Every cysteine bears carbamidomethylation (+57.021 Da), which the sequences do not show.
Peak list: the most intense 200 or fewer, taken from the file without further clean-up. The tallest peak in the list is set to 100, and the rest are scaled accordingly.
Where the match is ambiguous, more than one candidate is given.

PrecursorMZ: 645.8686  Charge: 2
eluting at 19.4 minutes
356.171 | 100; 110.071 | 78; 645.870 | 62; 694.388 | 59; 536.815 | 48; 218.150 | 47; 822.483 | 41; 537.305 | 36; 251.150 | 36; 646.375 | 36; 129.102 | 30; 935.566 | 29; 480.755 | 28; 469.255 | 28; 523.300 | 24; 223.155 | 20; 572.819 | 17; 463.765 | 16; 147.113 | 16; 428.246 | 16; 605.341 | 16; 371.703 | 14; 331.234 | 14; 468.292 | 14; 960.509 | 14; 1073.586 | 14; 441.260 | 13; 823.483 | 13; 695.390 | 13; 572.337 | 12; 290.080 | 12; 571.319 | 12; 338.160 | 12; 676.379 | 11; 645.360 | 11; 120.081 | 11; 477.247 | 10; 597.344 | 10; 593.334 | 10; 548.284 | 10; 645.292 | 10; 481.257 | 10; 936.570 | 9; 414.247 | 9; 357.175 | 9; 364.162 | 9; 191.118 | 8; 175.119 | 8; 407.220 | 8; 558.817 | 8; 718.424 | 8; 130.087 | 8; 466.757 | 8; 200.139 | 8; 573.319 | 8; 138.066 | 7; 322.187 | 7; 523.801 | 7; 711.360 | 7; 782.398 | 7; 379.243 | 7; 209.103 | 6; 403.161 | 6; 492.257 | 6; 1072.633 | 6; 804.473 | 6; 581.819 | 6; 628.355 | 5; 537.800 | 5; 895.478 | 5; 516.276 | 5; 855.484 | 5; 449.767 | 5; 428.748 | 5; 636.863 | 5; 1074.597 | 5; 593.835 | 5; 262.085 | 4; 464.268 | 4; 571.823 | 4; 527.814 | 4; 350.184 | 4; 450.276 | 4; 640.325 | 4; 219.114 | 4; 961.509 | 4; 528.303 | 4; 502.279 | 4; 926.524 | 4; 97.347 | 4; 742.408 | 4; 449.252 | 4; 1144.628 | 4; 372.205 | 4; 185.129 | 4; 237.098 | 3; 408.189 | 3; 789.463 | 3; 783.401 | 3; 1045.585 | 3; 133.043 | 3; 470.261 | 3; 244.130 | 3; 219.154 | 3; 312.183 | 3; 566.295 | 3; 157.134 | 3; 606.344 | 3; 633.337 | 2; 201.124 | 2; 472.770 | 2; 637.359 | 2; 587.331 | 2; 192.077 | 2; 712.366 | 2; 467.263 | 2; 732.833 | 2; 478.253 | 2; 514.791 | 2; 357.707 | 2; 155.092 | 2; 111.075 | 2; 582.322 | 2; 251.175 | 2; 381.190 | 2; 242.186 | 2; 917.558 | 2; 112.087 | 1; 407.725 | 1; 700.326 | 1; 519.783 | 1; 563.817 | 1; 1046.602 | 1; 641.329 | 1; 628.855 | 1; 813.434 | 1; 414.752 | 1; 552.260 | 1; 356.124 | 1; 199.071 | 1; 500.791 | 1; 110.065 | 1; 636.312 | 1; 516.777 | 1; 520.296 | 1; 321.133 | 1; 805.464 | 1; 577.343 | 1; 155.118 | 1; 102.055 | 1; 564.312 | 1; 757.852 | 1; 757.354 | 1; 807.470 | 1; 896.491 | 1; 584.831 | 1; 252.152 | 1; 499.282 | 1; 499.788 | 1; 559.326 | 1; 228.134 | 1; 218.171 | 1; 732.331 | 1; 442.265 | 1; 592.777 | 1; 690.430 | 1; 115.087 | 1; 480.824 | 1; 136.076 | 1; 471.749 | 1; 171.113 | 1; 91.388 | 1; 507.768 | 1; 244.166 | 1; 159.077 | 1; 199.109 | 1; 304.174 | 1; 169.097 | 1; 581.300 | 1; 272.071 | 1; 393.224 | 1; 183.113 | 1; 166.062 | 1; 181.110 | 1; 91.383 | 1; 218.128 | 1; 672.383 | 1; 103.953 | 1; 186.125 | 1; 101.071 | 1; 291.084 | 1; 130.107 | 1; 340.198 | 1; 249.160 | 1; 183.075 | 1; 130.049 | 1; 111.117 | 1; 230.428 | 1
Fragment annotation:
ion	m/z
y1+	147.113
y2+	218.150
y3+	331.234
y4+	468.292
y6+	694.388
y7+	822.483
y8+	935.566
y9+	1072.633
y9++	536.815
y10++	572.337
b2+	219.114
b3+	356.171
b4+	469.255
b5+	597.344
b8+	960.509
b8++	480.755
b9+	1073.586
b10+	1144.628
b10++	572.819
y1-H2O+	129.102
y1-NH3+	130.087
y2-H2O+	200.139
y2-NH3+	201.124
y6-H2O+	676.379
y7-H2O+	804.473
y7-NH3+	805.464
y8-H2O+	917.558
y9-H2O++	527.814
b3-H2O+	338.160
b8-H2O++	471.749
b10-H2O++	563.817
a2+	191.118
a4+	441.260
precursor-H2O++	636.863
precursor++	645.870
int IA-CO	157.134
int AH-CO	181.110
int IA	185.129
int AH	209.103
int HL-CO	223.155
int LK	242.186
int HL	251.150
int AHL	322.187
int PEH	364.162
int HLK	379.243
int PEHI	477.247
int KPEH	492.257
int PEHIA	548.284
imm E	102.055
imm H	110.071
imm F	120.081
imm H M+1	111.075
y1-H2O+ M+1	130.107
y2+ M+1	219.154
int HL M+1	252.152
b3+ M+1	357.175
a4+ M+1	442.265
b4+ M+1	470.261
int PEHI M+1	478.253
b8++ M+1	481.257
b10++ M+1	573.319
precursor-H2O++ M+1	637.359
precursor++ M+1	646.375
y6+ M+1	695.390
y7+ M+1	823.483
y8+ M+1	936.570
b8+ M+1	961.509
b9+ M+1	1074.597
Best match: FAHLKPEHIAK, 99%
PTMs: none; Chemical formula: C61H95N17O14; Calculated monoisotopic mass: 1289.7244 Da; Precursor mass error: -1.4 ppm; Intensity explained: 68%; Bonds covered: 9 of 10; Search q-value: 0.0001; Protein: Oxalate oxidoreductase subunit beta (Moth_1591, Q2RI42); Protein positions: 281-291; Organism: Moorella thermoacetica; Order not fixed by the main ion series: P6-E7

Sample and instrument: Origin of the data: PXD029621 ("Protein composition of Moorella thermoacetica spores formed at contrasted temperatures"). Material from Moorella thermoacetica ATCC 39073 was analysed. The study asks how sporulation temperature affects the structure and protein composition of Moorella thermoacetica spores. Spores were produced at the optimal (55 °C) or low-limit (45 °C) temperature, and total spore protein extracts were compared by label-free shotgun proteomics on three biological replicates per temperature. Sample conditions: strain: ATCC 39073; material: spores; treatment: sporulation at 55 °C; medium: meat liver agar; extract: total spore protein extract. The protein sample was treated with trypsin for digestion. Instrument = Exactive Plus; fragmentation = HCD.